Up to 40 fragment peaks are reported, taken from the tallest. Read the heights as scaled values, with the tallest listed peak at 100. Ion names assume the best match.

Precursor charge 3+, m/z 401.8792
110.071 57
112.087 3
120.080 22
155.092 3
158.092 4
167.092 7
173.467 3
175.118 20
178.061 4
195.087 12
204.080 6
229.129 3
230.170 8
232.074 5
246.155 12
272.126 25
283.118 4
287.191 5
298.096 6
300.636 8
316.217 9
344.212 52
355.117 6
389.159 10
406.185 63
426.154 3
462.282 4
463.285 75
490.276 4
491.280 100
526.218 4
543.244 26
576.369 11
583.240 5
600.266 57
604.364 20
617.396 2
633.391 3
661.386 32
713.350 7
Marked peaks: 110.071: imm(H), 112.087: imm(R-NH3), 120.080: imm(F), 158.092: y1-NH3, 167.092: int. GH-CO, 175.118: y1, 195.087: int. GH, 204.080: int. C(cam)A-CO, 229.129: y2-NH3, 230.170: intact tag, 232.074: int. C(cam)A, 246.155: y2, 272.126: y4^2+, 287.191: b1, 298.096: int. HC(cam), 300.636: y5^2+, 316.217: a2, 344.212: b2, 355.117: int. GHC(cam), 389.159: y3-NH3, 406.185: y3, 426.154: int. GHC(cam)A, 463.285: a3, 491.280: b3, 526.218: y4-NH3, 543.244: y4, 576.369: a4, 583.240: y5-NH3, 600.266: y5, 604.364: b4, 633.391: a5, 661.386: b5, 713.350: y6
Call: (tmt)-GGFLGHC(cam)AR (prob. 99%)
Matched intensity: 97% | Backbone bonds with an ion: 8 of 8 | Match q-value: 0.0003 | Protein: Uncharacterized protein (CTHT_0003710, G0RZP6) | Location: 23-31 | Organism: Chaetomium thermophilum | Precursor neutral mass: 1202.616 Da | Order not shown by the fragments: none

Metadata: Sample source (organism): Thermochaetoides thermophila. Conditions of this sample: strain: CGMCC 3.17990; material: mycelium; medium: CCM medium; time: 3 days growth; temperature: 30, 50 and 55 °C mixed in one TMT set; fraction: 8. Protease used: trypsin. Instrument: Q Exactive Plus (fragmentation by HCD).